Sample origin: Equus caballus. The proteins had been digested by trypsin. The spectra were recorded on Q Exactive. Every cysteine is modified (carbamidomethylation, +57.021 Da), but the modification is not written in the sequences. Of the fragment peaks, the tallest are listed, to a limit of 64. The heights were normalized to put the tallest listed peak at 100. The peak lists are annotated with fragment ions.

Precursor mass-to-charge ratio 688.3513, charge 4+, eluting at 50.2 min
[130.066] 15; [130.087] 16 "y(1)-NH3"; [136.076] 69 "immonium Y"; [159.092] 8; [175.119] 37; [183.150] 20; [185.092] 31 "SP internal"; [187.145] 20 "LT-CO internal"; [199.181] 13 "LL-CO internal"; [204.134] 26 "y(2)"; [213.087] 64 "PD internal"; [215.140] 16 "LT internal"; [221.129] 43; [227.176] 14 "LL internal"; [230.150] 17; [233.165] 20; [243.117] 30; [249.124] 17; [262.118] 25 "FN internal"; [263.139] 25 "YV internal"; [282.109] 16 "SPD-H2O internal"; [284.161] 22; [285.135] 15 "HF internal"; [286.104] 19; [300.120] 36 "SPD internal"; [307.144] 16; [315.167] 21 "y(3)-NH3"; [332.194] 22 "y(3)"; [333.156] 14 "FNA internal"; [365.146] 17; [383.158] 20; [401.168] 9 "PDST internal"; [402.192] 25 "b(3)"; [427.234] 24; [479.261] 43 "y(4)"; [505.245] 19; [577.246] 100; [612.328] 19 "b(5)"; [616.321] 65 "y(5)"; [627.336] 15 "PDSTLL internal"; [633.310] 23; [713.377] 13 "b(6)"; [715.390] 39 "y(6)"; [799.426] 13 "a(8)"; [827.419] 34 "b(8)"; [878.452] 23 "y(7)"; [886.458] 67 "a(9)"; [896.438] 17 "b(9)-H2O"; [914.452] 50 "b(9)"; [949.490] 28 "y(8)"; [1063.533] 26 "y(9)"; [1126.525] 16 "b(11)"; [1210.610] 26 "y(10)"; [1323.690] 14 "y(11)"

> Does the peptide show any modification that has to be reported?
No modification to report.

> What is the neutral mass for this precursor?
(m/z − 1.00728) × 4 = 2749.376 Da.

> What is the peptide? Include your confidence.
MNRPLTGGSPDSTLLFNAYVHFQGK
ID confidence: secure, 99%
Next best: none

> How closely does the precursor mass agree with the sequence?
The m/z should be 688.3484 in theory, so the error is +4.2 ppm.

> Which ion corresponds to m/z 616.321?
Assignment for m/z 616.321: y(5), i.e. the last 5 residues (HFQGK), charge 1+.

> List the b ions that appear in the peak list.
b3, b5, b6, b8, b9 and b11.

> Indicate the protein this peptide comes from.
Angiotensinogen (AGT, F6W4R2), residues 279 to 303.